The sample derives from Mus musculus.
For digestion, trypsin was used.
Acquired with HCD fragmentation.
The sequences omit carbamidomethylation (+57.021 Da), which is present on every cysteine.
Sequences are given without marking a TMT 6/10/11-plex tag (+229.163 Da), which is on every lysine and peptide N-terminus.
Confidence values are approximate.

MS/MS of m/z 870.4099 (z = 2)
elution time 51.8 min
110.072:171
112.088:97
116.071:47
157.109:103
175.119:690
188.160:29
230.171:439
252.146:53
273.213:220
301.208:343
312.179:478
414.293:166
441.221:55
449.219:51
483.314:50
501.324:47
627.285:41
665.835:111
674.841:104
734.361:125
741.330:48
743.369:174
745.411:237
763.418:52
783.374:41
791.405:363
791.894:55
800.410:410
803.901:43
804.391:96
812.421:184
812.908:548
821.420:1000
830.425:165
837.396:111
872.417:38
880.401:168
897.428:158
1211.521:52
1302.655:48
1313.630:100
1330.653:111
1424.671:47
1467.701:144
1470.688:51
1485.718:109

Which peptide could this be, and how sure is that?
ALS[Phospho]FDNRGEEHR - 99%

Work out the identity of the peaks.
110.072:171 Imm-H
112.088:97 Imm-R-NH3
116.071:47 ?
157.109:103 y1-H2O+
175.119:690 y1+
188.160:29 ?
230.171:439 cleaved tag
252.146:53 ?
273.213:220 a1+
301.208:343 b1+
312.179:478 y2+
414.293:166 b2+
441.221:55 y3+
449.219:51 y7++
483.314:50 b3-H3PO4+
501.324:47 ?
627.285:41 y5+
665.835:111 b10-H3PO4++
674.841:104 ?
734.361:125 b11-H3PO4++
741.330:48 ?
743.369:174 ?
745.411:237 b5-H3PO4+
763.418:52 ?
783.374:41 ?
791.405:363 ?
791.894:55 ?
800.410:410 ?
803.901:43 ?
804.391:96 ?
812.421:184 ?
812.908:548 ?
821.420:1000 precursor-H3PO4++
830.425:165 ?
837.396:111 ?
872.417:38 ?
880.401:168 y7-NH3+
897.428:158 y7+
1211.521:52 ?
1302.655:48 ?
1313.630:100 ?
1330.653:111 b10-H3PO4+
1424.671:47 ?
1467.701:144 ?
1470.688:51 ?
1485.718:109 ?

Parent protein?
Protein kinase C epsilon type (Prkce, P16054), residues 366 to 377.

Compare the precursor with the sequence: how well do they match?
The calculated m/z is 870.4068, so the error is +3.5 ppm.

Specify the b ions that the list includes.
b1 and b2.

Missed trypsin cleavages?
Missed cleavages: 1; C-terminal to R7.